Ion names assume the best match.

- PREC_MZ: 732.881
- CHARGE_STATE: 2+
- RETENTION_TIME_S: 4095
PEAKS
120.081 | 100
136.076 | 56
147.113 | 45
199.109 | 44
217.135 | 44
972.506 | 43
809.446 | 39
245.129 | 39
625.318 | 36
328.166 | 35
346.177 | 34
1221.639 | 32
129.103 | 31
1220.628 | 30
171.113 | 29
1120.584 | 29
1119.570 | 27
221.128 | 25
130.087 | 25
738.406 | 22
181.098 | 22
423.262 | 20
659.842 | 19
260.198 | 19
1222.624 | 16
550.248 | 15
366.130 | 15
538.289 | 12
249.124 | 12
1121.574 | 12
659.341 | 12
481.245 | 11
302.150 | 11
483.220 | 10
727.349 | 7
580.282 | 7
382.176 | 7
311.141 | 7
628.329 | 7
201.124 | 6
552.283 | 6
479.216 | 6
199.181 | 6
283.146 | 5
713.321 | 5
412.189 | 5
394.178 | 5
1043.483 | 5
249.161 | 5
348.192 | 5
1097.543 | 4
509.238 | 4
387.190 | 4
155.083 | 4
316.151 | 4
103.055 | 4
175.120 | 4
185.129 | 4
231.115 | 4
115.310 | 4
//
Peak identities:
147.113  y1+
260.198  y2+
423.262  y3+
538.289  y4+
625.318  y5+
738.406  y6+
809.446  y7+
972.506  y8+
1119.570  y9+
1220.628  y10+
659.341  y11++
245.129  b2+
346.177  b3+
727.349  b6+
129.103  y1-H2O+
130.087  y1-NH3+
328.166  b3-H2O+
217.135  a2+
171.113  int PT-CO
181.098  int PT-H2O
185.129  int AI
199.109  int PT
201.124  int IS
221.128  int TF-CO
231.115  int TF-H2O
249.124  int TF
283.146  int FY-CO
311.141  int FY
316.151  int ISD
348.192  int YAI
366.130  int SDY
382.176  int FYA
387.190  int AISD
394.178  int TFY-H2O
412.189  int TFY
479.216  int ISDY
509.238  int PTFY
580.282  int PTFYA
120.081  immonium F
136.076  immonium Y
1221.639  y10+ iso1
Proposed sequence: FPTFYAISDYLK
Posterior probability: 99%
Mods: none | Chemical formula: C73H101N13O19 | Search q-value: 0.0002

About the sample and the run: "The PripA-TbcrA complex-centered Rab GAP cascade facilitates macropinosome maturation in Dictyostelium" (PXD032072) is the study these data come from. Species sampled: Dictyostelium discoideum. The study identifies the PripA-TbcrA complex acting as a Rab GAP cascade during macropinosome maturation in Dictyostelium. Proteins bound to PripA-GFP were pulled down with anti-GFP beads, separated by SDS-PAGE, and each lane was cut into three slices for LC-MS/MS. The digest was prepared with trypsin. The spectra come from Q Exactive, and fragmentation was by HCD.